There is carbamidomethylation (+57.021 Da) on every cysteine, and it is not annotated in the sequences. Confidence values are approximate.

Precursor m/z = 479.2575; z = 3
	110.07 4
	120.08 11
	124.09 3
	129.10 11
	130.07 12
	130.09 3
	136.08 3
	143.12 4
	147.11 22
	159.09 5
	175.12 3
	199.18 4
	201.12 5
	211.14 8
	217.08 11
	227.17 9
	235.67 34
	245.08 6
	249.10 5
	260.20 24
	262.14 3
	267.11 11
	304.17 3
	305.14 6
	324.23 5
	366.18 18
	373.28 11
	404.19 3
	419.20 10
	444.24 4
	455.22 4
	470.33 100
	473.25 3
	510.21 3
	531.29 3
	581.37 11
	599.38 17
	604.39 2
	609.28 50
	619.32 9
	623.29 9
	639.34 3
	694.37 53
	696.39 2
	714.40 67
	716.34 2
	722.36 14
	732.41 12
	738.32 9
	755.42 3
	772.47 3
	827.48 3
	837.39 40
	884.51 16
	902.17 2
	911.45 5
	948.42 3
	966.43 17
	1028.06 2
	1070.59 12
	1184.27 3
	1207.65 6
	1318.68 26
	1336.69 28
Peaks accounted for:
- 147.11: y1
- 260.20: y2
- 714.40: y6
- 827.48: y7
- 884.51: y8
- 1070.59: y9
- 1207.65: y10
- 1336.69: y11
- 366.18: b3
- 609.28: b5
- 305.14: b5++
- 722.36: b6
- 129.10: y1-H2O
- 130.09: y1-NH3
- 696.39: y6-H2O
- 1318.68: y11-H2O
- 201.12: a2
- 694.37: a6
- 473.25: precursor-H2O+++
- 455.22: int EEPV
- 510.21: int EHWG
- 110.07: imm H
- 159.09: imm W
Peptide: VEHWGLEEPVLK, very strong, 99%
PTMs: none
Formula: C67H102N16O19
Mass error: -0.0 ppm
Intensity explained: 48%
Backbone bonds with an ion: 8 of 11
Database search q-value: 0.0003
Observed mass: 1434.751 Da

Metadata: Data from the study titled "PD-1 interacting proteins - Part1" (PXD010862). The sample was sourced from Mus musculus. The sample: material: CD4+ effector T cells; extract: Strep-Tactin affinity purification of PD-1 complexes. Protease used: trypsin. MS/MS acquired on Orbitrap Fusion Lumos. Fragment peaks have been charge-reduced to 1+ wherever their charge could be determined.